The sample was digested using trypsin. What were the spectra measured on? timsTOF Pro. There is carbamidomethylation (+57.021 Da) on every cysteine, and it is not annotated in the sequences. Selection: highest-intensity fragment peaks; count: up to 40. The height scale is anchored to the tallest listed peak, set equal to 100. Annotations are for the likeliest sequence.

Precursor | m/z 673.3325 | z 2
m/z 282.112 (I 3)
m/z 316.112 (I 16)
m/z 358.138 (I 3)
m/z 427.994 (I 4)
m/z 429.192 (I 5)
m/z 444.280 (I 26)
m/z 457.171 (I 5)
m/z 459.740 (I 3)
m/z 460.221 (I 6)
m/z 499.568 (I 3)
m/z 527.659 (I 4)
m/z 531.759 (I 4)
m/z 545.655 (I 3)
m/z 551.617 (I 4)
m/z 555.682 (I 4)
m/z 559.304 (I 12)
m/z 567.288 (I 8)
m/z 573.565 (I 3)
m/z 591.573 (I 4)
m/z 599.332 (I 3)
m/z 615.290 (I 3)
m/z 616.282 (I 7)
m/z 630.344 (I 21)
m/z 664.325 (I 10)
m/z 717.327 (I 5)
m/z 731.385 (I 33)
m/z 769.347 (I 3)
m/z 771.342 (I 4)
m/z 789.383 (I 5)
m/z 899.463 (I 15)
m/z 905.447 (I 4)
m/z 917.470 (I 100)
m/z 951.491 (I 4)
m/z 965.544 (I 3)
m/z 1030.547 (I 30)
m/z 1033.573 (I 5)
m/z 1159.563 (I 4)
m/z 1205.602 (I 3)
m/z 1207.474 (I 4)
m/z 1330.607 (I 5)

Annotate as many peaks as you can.
- y4, 444.280
- y5, 559.304
- y6, 630.344
- y7, 731.385
- y8, 917.470
- y9, 1030.547
- b3, 316.112
- b4, 429.192
- y8-H2O, 899.463
- b7-H2O, 769.347
- precursor-H2O 2+, 664.325

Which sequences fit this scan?
DAEIWTADPSIK - 99%

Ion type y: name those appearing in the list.
y4, y5, y6, y7, y8 and y9.

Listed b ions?
b3 and b4.

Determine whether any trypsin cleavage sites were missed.
None.